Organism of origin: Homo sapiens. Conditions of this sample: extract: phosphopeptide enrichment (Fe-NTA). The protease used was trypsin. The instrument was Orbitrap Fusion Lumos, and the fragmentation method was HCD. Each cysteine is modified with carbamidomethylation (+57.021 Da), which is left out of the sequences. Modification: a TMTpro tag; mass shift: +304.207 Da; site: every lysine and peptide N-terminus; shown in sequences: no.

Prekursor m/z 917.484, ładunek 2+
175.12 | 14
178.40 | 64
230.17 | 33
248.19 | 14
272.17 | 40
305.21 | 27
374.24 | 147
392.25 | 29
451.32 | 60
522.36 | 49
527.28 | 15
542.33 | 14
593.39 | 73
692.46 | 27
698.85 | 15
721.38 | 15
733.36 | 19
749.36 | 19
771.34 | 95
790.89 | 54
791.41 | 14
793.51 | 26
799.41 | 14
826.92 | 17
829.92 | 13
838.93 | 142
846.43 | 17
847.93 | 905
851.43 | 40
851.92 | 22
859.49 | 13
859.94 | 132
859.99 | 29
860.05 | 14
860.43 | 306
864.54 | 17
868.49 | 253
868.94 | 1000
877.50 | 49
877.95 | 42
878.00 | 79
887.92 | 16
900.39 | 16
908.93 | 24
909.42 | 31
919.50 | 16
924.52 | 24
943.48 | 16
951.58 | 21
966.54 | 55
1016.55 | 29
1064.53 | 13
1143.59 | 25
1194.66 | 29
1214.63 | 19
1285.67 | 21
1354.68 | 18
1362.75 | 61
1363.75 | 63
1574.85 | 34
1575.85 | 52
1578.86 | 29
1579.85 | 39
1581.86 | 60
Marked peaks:
- 305.21: intact tag
- 451.32: y1
- 522.36: y2
- 542.33: b3-H3PO4
- 593.39: y3
- 692.46: y4
- 793.51: y5
- 864.54: y6
- 868.49: parent-H3PO4++
- 943.48: b8-H3PO4
- 951.58: y7
- 1143.59: b10-H3PO4
- 1194.66: y10
- 1214.63: b11-H3PO4
- 1285.67: b12-H3PO4
- 1362.75: y12
- 1363.75: y12 iso1
Proposed peptide: S(+79.97)PAGGESATVAAK (confidence 99%)
Modifications: phosphorylation on S1
Monoisotopic mass: 1832.9530 Da
Share of listed intensity explained: 17%
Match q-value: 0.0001
Organism: Homo sapiens
Observed mass: 1832.953 Da